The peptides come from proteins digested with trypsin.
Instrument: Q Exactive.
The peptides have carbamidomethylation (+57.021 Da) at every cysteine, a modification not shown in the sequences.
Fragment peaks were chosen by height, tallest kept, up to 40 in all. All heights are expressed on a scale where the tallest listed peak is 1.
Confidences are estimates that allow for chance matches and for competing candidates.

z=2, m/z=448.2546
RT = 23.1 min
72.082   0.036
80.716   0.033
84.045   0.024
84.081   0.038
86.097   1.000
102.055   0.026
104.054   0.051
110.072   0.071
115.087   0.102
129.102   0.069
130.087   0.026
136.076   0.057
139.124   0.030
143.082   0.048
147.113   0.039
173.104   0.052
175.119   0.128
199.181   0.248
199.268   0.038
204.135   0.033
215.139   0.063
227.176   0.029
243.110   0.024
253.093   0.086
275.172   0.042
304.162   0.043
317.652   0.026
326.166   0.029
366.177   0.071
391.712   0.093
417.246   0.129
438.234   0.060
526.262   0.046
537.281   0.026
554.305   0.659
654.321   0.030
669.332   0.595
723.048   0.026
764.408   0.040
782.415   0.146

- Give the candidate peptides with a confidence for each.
  IIDHIER (confident, 99%)

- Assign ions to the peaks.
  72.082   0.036 ?
80.716   0.033 ?
84.045   0.024 immonium E-H2O
84.081   0.038 ?
86.097   1.000 immonium L/I
102.055   0.026 immonium E
104.054   0.051 ?
110.072   0.071 immonium H
115.087   0.102 ?
129.102   0.069 ?
130.087   0.026 ?
136.076   0.057 ?
139.124   0.030 ?
143.082   0.048 ?
147.113   0.039 ?
173.104   0.052 ?
175.119   0.128 y1
199.181   0.248 a2
199.268   0.038 ?
204.135   0.033 ?
215.139   0.063 ?
227.176   0.029 b2
243.110   0.024 ?
253.093   0.086 internal DH
275.172   0.042 ?
304.162   0.043 y2
317.652   0.026 ?
326.166   0.029 y5-H2O++
366.177   0.071 internal IDH
391.712   0.093 y6++
417.246   0.129 y3
438.234   0.060 ?
526.262   0.046 ?
537.281   0.026 y4-NH3
554.305   0.659 y4
654.321   0.030 ?
669.332   0.595 y5
723.048   0.026 ?
764.408   0.040 y6-H2O
782.415   0.146 y6

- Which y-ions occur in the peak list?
  y1, y2, y3, y4, y5 and y6.

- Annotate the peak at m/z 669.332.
  That's y5 at m/z 669.332, in other words the last 5 residues (DHIER), charge 1+.